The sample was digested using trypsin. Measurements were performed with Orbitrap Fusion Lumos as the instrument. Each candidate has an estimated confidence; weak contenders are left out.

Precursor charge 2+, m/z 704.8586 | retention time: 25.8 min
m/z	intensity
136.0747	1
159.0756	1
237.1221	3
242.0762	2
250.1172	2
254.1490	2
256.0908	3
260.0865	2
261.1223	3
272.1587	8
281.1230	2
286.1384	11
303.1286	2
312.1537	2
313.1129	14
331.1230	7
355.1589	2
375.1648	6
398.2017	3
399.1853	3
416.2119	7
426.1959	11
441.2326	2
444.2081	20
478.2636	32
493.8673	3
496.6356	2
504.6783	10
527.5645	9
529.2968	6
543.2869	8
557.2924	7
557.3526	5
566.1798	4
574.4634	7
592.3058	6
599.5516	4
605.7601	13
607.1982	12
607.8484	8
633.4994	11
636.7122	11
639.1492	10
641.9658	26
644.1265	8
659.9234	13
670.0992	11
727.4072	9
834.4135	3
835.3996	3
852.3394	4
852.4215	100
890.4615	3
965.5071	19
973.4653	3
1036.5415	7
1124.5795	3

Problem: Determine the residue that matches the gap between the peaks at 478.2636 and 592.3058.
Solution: Observed difference: 114.0422. Matching residue: asparagine (N). Residue mass: 114.0429.

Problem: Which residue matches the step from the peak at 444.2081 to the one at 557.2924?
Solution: They sit 113.0843 apart, and that matches leucine or isoleucine (L/I) (residue mass 113.0841).

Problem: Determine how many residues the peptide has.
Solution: 13 amino acid residues.

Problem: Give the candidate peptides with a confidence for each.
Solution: LGDSAIPYNPSFK (0.99)

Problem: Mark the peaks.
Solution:
- 478.2636: y4
- 592.3058: y5
- 852.4215: y7
- 965.5071: y8
- 1036.5415: y9
- 286.1384: b3
- 444.2081: b5
- 557.2924: b6
- 834.4135: y7-H2O
- 835.3996: y7-NH3
- 355.1589: b4-H2O
- 426.1959: b5-H2O
- 416.2119: a5
- 529.2968: a6
- 159.0756: int(SA)
- 242.0762: int(GDS-H2O)
- 254.1490: int(SAI-H2O)
- 260.0865: int(GDS)
- 261.1223: int(PY)
- 272.1587: int(SAI)
- 331.1230: int(GDSA)
- 375.1648: int(PYN)
- 136.0747: imm(Y)

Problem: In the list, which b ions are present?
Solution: b3, b5 and b6.